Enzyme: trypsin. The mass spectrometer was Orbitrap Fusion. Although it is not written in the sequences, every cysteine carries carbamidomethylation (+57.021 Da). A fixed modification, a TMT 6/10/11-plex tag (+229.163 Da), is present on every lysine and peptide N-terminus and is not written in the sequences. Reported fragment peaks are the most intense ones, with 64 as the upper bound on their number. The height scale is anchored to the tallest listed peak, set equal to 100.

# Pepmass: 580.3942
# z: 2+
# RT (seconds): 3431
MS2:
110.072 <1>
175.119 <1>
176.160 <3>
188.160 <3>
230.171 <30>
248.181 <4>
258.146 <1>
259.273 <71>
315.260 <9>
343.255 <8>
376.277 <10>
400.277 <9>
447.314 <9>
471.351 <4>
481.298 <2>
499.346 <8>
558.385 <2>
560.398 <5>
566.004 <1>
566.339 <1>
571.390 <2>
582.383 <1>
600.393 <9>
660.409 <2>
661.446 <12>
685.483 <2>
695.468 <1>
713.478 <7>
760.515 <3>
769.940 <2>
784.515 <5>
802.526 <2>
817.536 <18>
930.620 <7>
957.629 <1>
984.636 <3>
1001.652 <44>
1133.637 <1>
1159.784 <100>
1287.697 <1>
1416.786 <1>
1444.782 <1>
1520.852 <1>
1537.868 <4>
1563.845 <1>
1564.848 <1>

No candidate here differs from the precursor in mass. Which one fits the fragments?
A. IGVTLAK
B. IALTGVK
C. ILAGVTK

Option A. b and y ions matched in the spectrum: 12 for A, 4 for B and 4 for C.

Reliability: confident
Fragment matches: 376.277: y1, 447.314: y2, 560.398: y3, 661.446: y4, 760.515: y5, 817.536: y6, 343.255: b1, 400.277: b2, 499.346: b3, 600.393: b4, 713.478: b5, 784.515: b6, 582.383: b4-H2O, 695.468: b5-H2O, 315.260: a1, 471.351: a3, 685.483: a5, 571.390: precursor-H2O^2, 1159.784: precursor, 258.146: int GVT, 230.171: intact tag